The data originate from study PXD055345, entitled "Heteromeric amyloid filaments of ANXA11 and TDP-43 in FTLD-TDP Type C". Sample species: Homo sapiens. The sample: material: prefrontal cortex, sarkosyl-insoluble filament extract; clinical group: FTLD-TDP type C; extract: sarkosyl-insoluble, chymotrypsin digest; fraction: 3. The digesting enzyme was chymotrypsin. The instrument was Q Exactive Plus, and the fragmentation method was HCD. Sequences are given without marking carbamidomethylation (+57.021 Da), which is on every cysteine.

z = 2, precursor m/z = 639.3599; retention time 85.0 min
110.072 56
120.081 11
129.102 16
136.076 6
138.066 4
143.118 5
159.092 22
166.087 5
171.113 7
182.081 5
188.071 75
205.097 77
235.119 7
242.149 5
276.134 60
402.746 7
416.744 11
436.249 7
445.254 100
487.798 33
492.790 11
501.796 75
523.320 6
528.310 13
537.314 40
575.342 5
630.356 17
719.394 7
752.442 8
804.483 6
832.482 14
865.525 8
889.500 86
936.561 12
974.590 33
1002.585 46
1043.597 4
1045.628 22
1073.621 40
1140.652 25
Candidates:
#1 HPRIASGLGLAW | secure, 99%
Monoisotopic mass: 1276.7040 Da
Mass error: +0.9 ppm
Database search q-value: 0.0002
Protein: Glutathione S-transferase 3, mitochondrial (MGST3, O14880)
Protein positions: 82-93
Protein's organism: Homo sapiens
Neutral mass: 1276.705 Da
Stretches of unproven order: R3-A5, S6-G7
Labelled peaks: 445.254 b(9)(2+); 889.500 b(9); 205.097 y(1); 501.796 b(10)(2+); 276.134 y(2); 110.072 imm. H; 1002.585 b(10); 537.314 b(11)(2+); 1073.621 b(11); 974.590 a(10); 1140.652 y(11); 159.092 imm. W; 1045.628 a(11); 630.356 precursor-H2O(2+); 832.482 b(8); 528.310 b(11)-H2O(2+); 492.790 b(10)-H2O(2+); 416.744 b(8)(2+); 171.113 internal GL; 235.119 b(2); 436.249 b(9)-H2O(2+); 719.394 b(7); 804.483 a(8); 143.118 internal GL-CO; 242.149 internal GLA; 575.342 b(5); 1043.597 y(10)